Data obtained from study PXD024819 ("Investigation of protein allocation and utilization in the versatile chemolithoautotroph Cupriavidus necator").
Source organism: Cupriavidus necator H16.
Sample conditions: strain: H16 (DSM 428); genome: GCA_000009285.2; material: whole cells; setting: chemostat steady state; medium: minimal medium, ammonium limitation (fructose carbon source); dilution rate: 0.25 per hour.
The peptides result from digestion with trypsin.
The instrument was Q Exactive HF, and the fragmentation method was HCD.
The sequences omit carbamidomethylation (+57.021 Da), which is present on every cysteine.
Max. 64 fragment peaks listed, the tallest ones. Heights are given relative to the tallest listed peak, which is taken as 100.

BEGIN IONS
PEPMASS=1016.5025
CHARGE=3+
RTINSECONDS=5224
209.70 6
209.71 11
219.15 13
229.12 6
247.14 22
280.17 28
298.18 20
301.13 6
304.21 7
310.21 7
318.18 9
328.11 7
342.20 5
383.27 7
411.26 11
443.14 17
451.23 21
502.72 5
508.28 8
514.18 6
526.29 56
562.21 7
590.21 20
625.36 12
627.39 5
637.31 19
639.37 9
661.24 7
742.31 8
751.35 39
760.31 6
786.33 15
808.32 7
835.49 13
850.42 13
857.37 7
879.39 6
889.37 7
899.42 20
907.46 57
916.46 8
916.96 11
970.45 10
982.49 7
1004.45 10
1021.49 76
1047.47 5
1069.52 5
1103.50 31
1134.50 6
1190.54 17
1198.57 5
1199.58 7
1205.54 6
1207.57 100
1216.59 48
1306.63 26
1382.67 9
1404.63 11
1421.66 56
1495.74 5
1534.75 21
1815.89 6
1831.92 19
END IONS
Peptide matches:
* VFAPDDDFPVLPSLIDVWNGVNWFER [high]
Modifications: none
Elemental formula: C145H203N33O40
Bond coverage: 14 of 25
Protein: NADH-quinone oxidoreductase subunit C (nuoC, Q0KCS8)
Observed mass: 3046.486 Da
Interpreted peaks: a2 = 219.15; int(ID) = 229.12; b2 = 247.14; int(LPS-H2O) = 280.17; int(LPS) = 298.18; int(WN) = 301.13; int(PVL) = 310.21; b3 = 318.18; int(PDD) = 328.11; int(LID) = 342.20; int(LPSL) = 411.26; int(PDDD) = 443.14; y3 = 451.23; int(PSLID) = 526.29; int(PDDDF) = 590.21; int(PSLIDV) = 625.36; y4 = 637.31; b7-H2O = 742.31; y5 = 751.35; b7 = 760.31; y6 = 850.42; b8-H2O = 889.37; y15^2+ = 916.46; y15^2+ isotope = 916.96; y8 = 1021.49; b10 = 1103.50; y9-NH3 = 1190.54; b11-H2O = 1198.57; b11-H2O isotope = 1199.58; y9 = 1207.57; b11 = 1216.59; y10 = 1306.63; b13-H2O = 1382.67; y11-NH3 = 1404.63; y11 = 1421.66; b14-H2O = 1495.74; y12 = 1534.75; y15 = 1831.92